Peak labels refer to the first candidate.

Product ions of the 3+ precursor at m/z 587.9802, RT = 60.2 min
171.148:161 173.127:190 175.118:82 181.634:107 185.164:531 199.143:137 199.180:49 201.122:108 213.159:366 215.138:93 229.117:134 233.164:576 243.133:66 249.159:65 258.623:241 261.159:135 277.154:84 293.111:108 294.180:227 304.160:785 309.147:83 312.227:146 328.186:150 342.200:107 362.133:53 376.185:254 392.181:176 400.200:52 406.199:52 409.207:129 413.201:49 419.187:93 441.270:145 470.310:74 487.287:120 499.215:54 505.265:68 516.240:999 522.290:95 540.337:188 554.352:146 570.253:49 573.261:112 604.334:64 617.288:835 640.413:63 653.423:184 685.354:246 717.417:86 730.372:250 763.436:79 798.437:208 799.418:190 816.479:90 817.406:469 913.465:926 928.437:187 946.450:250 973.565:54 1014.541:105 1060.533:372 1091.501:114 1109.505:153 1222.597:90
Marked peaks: 175.118 y1 +R, 304.160 y2 +E, 419.187 y3 +D, 516.240 y4 +P, 258.623 y4++, 617.288 y5 +T, 309.147 y5++, 730.372 y6 +L, 817.406 y7 +S, 409.207 y7++, 946.450 y8 +E, 1109.505 y9 +Y, 1222.597 y10 +L, 213.159 b2 +LV, 312.227 b3 +V, 540.337 b5 +VE, 653.423 b6 +L, 816.479 b7 +Y, 499.215 y4-NH3, 400.200 y7-H2O++, 928.437 y8-H2O, 1091.501 y9-H2O, 1014.541 b9-H2O, 185.164 a2, 171.148 internal-VV-CO, 173.127 internal-SL-CO, 199.143 internal-VV, 201.122 internal-SL, 215.138 internal-LT, 229.117 internal-VE, 243.133 internal-EL, 249.159 internal-LY-CO, 277.154 internal-LY, 293.111 internal-YE, 328.186 internal-VVE, 342.200 internal-VEL, 406.199 internal-ELY, 441.270 internal-VVEL, 505.265 internal-VELY
Match: LVVVELYESLTPDER
Confidence in the match: 0.99
Runners-up: none close
Calculated monoisotopic mass: 1760.9196 Da
Error: -0.5 ppm
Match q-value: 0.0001
From protein: ER membrane protein complex subunit 1 (EMC1, P25574)
Protein positions: 557-571
Order not shown by the fragments: L1-V2, V4-E5

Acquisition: Material from Saccharomyces cerevisiae was analysed. Recorded for this sample: strain: BY4741; material: isolated vacuoles; genotype: vps35 deletion; time: stationary phase. Proteolysis: trypsin. The instrument in this experiment was Orbitrap Eclipse; ions were fragmented by HCD.